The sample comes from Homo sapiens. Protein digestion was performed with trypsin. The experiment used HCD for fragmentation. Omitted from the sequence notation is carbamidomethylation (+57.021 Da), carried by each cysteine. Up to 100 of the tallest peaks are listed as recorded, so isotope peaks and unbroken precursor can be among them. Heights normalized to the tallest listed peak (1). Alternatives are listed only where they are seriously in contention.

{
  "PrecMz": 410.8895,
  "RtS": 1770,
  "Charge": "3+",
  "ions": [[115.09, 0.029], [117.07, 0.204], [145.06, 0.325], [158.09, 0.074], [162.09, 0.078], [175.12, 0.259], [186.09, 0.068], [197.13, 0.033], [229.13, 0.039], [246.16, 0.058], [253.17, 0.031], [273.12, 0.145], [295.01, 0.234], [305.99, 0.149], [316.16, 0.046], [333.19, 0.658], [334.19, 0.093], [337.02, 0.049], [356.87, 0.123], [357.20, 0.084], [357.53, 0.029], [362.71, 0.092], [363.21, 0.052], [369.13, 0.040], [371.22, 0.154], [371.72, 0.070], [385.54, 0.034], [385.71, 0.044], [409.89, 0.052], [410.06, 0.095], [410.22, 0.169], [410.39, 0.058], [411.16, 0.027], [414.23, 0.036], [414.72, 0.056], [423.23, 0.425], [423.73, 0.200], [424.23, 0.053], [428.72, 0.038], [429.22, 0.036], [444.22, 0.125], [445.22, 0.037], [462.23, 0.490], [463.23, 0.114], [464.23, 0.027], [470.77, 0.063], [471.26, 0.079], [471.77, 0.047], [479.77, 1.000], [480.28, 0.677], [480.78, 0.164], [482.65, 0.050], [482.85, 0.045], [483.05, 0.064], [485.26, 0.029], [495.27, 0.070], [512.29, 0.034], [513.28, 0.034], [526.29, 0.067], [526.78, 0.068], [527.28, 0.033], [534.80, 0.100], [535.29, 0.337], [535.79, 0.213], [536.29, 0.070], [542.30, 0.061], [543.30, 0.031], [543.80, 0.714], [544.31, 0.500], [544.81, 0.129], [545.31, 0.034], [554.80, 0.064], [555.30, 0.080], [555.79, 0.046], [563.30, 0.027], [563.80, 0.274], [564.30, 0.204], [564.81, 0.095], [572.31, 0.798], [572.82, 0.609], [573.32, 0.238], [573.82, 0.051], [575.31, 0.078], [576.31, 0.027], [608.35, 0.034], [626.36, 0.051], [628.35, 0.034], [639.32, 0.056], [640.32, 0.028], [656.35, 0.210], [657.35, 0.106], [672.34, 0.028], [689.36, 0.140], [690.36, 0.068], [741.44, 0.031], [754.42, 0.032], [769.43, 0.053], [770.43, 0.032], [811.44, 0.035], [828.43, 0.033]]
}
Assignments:
175.12	y1+ +R
246.16	y2+ +A
333.19	y3+ +S
462.23	y4+ +E
575.31	y5+ +L
689.36	y6+ +N
423.23	y7++ +R
479.77	y8++ +I
543.80	y9++ +Q
572.31	y10++ +G
145.06	b2+ +SG
273.12	b3+ +Q
542.30	b5+ +IR
656.35	b6+ +N
769.43	b7+ +L
158.09	y1-NH3+
229.13	y2-NH3+
316.16	y3-NH3+
444.22	y4-H2O+
672.34	y6-NH3+
828.43	y7-NH3+
414.23	y7-H2O++
414.72	y7-NH3++
470.77	y8-H2O++
471.26	y8-NH3++
534.80	y9-H2O++
535.29	y9-NH3++
563.30	y10-H2O++
563.80	y10-NH3++
639.32	b6-NH3+
117.07	a2+
628.35	a6+
741.44	a7+
186.09	GQ internal
512.29	QIRN internal
513.28	RNLE internal
334.19	y3+ 13C
423.73	y7++ 13C
424.23	y7++ 13C2
463.23	y4+ 13C
464.23	y4+ 13C2
471.77	y8-NH3++ 13C
480.28	y8++ 13C
480.78	y8++ 13C2
535.79	y9-NH3++ 13C
536.29	y9-NH3++ 13C2
544.31	y9++ 13C
544.81	y9++ 13C2
545.31	y9++ 13C3
564.30	y10-NH3++ 13C
564.81	y10-NH3++ 13C2
572.82	y10++ 13C
573.32	y10++ 13C2
573.82	y10++ 13C3
576.31	y5+ 13C
640.32	b6-NH3+ 13C
657.35	b6+ 13C
690.36	y6+ 13C
770.43	b7+ 13C
Best match: SGQIRNLESAR [high, 99%]
PTMs: none; Molecular formula: C49H87N19O18; Calculated monoisotopic mass: 1229.6476 Da; Bonds covered: 10 of 10; Residues whose order the peaks leave open: none